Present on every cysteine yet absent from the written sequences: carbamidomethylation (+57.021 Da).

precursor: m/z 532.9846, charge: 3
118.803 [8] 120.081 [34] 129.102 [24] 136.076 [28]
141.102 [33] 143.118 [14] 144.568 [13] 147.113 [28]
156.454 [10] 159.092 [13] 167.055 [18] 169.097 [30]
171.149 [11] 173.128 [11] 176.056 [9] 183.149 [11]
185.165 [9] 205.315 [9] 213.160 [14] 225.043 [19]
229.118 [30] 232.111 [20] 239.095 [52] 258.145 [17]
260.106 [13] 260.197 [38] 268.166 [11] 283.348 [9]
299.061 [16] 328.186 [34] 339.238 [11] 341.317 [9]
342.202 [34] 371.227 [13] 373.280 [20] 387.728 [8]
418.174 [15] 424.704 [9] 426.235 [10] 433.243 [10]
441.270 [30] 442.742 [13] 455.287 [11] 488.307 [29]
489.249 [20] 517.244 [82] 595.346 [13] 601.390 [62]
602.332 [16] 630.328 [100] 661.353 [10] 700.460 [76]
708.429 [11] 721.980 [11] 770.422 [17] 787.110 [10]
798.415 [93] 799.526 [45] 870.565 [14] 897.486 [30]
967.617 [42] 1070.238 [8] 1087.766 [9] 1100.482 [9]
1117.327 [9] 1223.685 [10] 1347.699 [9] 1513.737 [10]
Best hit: KECVLPAVVLDLLK (0.99)
Formula: C73H129N17O20S
Calculated monoisotopic mass: 1595.9321 Da
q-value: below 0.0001
Protein: Myb-binding protein 1A (mybbp1a, A0A8C4F7H1)
Position in protein: 258-271
Measured neutral mass: 1595.932 Da
Marked peaks:
129.102	y1-H2O
141.102	PA-CO internal
147.113	y1
169.097	PA internal
185.165	VL-CO internal
213.160	VL internal
229.118	LD internal
232.111	CV-CO internal
258.145	b2
260.106	CV internal
260.197	y2
268.166	PAV internal
328.186	VLD internal
342.202	LDL internal
373.280	y3
418.174	b3
441.270	VLDL internal
455.287	LDLL internal
488.307	y4
489.249	a4
517.244	b4
595.346	PAVVLD internal
601.390	y5
602.332	a5
630.328	b5
700.460	y6
770.422	a7
798.415	b7
799.526	y7
870.565	y8
897.486	b8
967.617	y9

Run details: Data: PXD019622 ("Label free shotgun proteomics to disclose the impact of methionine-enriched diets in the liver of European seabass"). The material is from Dicentrarchus labrax. Digestion: trypsin. Source instrument: Q Exactive.